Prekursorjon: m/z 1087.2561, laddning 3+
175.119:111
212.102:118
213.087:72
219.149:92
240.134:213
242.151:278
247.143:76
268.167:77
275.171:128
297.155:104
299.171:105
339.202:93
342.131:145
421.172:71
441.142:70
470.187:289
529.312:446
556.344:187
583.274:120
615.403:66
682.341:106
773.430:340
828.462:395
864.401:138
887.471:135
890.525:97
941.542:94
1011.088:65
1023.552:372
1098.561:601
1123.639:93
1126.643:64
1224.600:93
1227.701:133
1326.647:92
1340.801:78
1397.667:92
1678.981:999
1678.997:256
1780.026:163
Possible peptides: {"GSLQYEFATEILQTPIQLTK[Carbamidomethyl]ISNAPAQIK": "possible"}
Measured neutral mass: 3258.746 Da
Fragment annotation: 240.134 -> b3-H2O, 297.155 -> int PAQ, 339.202 -> int PIQ, 421.172 -> int QYE, 556.344 -> y5, 828.462 -> y8, 890.525 -> y16++, 941.542 -> y9, 1011.088 -> y18++, 1123.639 -> y20-NH3++, 1126.643 -> y10, 1227.701 -> y11, 1340.801 -> y12, 1678.981 -> y15, 1780.026 -> y16

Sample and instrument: The sample analysed here came from Danio rerio. Sample conditions: material: regenerating mandible tissue. The digesting enzyme was trypsin. Analysis was carried out on Q Exactive HF. Charge deconvolution was applied to those fragments whose charge was readable.